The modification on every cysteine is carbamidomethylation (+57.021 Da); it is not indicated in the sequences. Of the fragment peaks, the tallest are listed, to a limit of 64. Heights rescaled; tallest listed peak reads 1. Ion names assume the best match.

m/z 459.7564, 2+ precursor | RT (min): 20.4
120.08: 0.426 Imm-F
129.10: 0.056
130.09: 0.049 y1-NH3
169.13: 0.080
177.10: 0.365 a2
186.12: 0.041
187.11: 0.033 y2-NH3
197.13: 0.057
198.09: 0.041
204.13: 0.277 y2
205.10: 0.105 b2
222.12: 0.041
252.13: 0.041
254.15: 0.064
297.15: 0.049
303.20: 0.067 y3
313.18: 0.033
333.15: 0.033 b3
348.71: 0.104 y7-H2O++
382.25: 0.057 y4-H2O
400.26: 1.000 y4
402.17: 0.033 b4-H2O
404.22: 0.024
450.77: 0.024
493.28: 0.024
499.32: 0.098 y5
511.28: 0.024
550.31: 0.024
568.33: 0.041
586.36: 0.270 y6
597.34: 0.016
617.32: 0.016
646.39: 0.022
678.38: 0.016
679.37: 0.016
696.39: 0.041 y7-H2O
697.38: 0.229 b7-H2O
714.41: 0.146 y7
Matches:
1) GFQSVPVGK - 99%
Mods: none
Calculated mass: 917.4971 Da
Error: +1.3 ppm
Explained intensity: 82%
Bonds covered: 6 of 8
Protein match: alpha-N-acetylgalactosaminide alpha-2,6-sialyltransferase (ST6GALNAC1, A0A5F9D7B4)
Order not fixed by the main ion series: G1-F2, G8-K9

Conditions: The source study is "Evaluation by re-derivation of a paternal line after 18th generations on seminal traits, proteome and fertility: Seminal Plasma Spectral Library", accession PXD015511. In terms of species, the sample is from Oryctolagus cuniculus. Experimental condition: strain: paternal line R; material: seminal plasma; extract: 1D SDS-PAGE gel slices, in-gel trypsin digest. The protease here was trypsin. Tandem mass spectra were obtained on TripleTOF 5600.